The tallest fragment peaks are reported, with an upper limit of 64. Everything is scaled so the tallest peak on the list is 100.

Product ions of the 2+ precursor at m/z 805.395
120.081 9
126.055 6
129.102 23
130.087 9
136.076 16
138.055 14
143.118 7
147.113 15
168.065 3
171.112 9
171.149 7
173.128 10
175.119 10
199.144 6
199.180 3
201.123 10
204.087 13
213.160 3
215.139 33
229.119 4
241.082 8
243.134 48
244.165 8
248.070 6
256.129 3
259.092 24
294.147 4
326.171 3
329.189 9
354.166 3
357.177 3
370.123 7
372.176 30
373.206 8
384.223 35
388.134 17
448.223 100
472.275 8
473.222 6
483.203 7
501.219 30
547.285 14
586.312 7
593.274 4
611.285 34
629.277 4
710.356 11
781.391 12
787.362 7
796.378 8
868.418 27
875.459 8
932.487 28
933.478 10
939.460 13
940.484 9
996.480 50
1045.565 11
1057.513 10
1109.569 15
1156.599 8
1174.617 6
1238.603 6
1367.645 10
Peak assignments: {"y(1) +K": 147.113, "y(2) +M[Oxidation]": 294.147, "y(4) +PG": 448.223, "y(5) +Y": 611.285, "y(6) +V": 710.356, "y(7) +A": 781.391, "y(8) +S": 868.418, "y(9) +A": 939.460, "y(10) +G": 996.480, "y(11) +L": 1109.569, "y(12) +E": 1238.603, "y(13) +E": 1367.645, "b(2) +IE": 243.134, "b(3) +E": 372.176, "b(4) +E": 501.219, "y(1)-H2O": 129.102, "y(1)-NH3": 130.087, "y(4)-CH4SO": 384.223, "y(5)-CH4SO": 547.285, "y(9)-CH4SO": 875.459, "y(10)-CH4SO": 932.487, "y(11)-CH4SO": 1045.565, "y(12)-CH4SO": 1174.617, "b(3)-H2O": 354.166, "b(4)-H2O": 483.203, "a(2)": 215.139, "a(4)": 473.222, "internal-LG-CO": 143.118, "internal-LG": 171.112, "internal-EE-H2O": 241.082, "internal-EE": 259.092, "internal-EEE-H2O": 370.123, "internal-EEE": 388.134, "imm Y": 136.076}
Call: IEEELGASAVYPGM[Oxidation]K, 99%
PTMs: oxidation on M14 | Bond coverage: 12 of 14 | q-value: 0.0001 | Neutral mass: 1608.775 Da

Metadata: Protein cleavage by trypsin.